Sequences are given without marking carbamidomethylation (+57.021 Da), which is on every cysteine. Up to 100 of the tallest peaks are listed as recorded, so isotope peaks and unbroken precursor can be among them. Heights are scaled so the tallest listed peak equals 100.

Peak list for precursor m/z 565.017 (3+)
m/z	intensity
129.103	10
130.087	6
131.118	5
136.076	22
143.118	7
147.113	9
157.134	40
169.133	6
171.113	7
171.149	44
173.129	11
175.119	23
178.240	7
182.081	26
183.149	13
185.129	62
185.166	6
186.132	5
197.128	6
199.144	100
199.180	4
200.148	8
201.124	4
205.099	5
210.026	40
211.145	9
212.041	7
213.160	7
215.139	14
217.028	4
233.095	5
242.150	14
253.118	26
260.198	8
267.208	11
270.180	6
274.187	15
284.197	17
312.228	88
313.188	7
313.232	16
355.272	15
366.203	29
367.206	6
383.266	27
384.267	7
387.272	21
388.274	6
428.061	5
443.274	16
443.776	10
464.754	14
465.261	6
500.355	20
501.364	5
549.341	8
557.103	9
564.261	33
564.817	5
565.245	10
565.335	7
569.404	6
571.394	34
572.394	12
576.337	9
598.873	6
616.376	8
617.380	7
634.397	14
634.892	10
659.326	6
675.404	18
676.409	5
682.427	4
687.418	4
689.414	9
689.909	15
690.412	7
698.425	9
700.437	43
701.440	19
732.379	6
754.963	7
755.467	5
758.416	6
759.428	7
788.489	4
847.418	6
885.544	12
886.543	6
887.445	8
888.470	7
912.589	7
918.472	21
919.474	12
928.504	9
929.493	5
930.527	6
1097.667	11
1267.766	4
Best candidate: ALLQAVGQTNKPVLLK
Estimated probability: 99%
Molecular formula: C77H137N21O21
Specificity: one end was not made by the enzyme
Assigned peaks: y1-H2O at 129.103; y1-NH3 at 130.087; y1 at 147.113; a2 at 157.134; b2 at 185.129; b2 isotope at 186.132; y2 at 260.198; y3-H2O at 355.272; y10++ at 549.341; y5 at 569.404; y11++ at 598.873; y12++ at 634.397; y12++ isotope at 634.892; y13-H2O++ at 689.414; y13-NH3++ at 689.909; y13-NH3++ isotope at 690.412; y13++ at 698.425; y14++ at 754.963; y14++ isotope at 755.467; y8 at 912.589; y10 at 1097.667; y12 at 1267.766

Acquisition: The analysed material came from Moorella thermoacetica ATCC 39073. Experimental condition: strain: ATCC 39073. Peptides were generated by digestion with trypsin. Spectra were recorded on Orbitrap Fusion Lumos using HCD fragmentation.